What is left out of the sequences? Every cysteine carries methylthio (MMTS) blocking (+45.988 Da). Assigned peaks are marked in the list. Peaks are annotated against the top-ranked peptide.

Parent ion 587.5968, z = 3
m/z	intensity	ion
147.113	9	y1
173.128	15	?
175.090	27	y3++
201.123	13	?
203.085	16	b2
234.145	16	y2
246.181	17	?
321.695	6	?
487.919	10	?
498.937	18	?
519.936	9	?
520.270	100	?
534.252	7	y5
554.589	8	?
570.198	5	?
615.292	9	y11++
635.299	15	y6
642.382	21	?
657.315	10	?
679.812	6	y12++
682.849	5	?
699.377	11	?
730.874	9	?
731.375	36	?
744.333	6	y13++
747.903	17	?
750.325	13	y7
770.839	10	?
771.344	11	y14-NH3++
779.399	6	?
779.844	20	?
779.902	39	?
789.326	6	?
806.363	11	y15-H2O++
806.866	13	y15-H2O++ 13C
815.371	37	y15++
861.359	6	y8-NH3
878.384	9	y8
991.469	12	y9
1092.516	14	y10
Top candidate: MAAEEHTLQDTGQDSK
P(correct): 99%
Mods: none; Molecular formula: C70H113N21O30S; Precursor mass error: +0.2 ppm; Share of listed intensity explained: 38%; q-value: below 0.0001; Taxon: Mus musculus; Neutral mass: 1759.769 Da; Order taken from the database: G12-Q13

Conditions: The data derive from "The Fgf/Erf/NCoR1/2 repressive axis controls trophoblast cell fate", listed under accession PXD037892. Sample: Mus musculus. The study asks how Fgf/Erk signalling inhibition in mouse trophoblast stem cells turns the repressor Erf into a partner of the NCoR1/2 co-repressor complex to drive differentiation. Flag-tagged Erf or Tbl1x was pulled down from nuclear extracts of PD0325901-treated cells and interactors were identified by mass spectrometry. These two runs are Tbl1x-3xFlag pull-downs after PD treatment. The sample: strain: TSGFP trophoblast stem cell line; material: trophoblast stem cells; genotype: Tbl1x-3xFlag overexpression; treatment: PD0325901; dose: 3 µM; extract: anti-FLAG co-immunoprecipitation of nuclear extract, on-bead digest; method: Orbitrap Fusion Lumos. The digestion used trypsin. Fragmentation was carried out by HCD.